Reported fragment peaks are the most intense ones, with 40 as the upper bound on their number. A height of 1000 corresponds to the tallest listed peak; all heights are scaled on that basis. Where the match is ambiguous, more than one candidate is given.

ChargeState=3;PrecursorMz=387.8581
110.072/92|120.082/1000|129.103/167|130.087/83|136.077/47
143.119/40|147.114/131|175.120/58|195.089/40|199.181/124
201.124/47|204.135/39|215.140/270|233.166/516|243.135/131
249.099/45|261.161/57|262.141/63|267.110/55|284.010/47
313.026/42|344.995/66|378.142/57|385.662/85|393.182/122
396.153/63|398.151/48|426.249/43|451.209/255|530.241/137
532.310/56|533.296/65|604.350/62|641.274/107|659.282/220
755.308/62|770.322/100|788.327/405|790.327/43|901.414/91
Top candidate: FILEEHMDK
ID confidence: 0.99
Mods: none
Chemical formula: C52H80N12O16S
Mass error: -1.0 ppm
Share of listed intensity explained: 83%
Bond coverage: 7 of 8
Protein's organism: Homo sapiens
Measured neutral mass: 1160.552 Da
Stretches of unproven order: F1-I2
Interpreted peaks: y1 147.114, y2 262.141, y3 393.182, y4 530.241, y5 659.282, y6 788.327, y7 901.414, y7++ 451.209, b2 261.161, y1-H2O 129.103, y1-NH3 130.087, y5-H2O 641.274, y6-H2O 770.322, y6-H2O++ 385.662, a2 233.166, internal-LE-CO 215.140, internal-LE 243.135, internal-EH-H2O 249.099, internal-EH 267.110, internal-EEH-H2O 378.142, internal-EEH 396.153, internal-EHM 398.151, imm(H) 110.072, imm(F) 120.082

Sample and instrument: The specimen is from Homo sapiens. The method of fragmentation was HCD.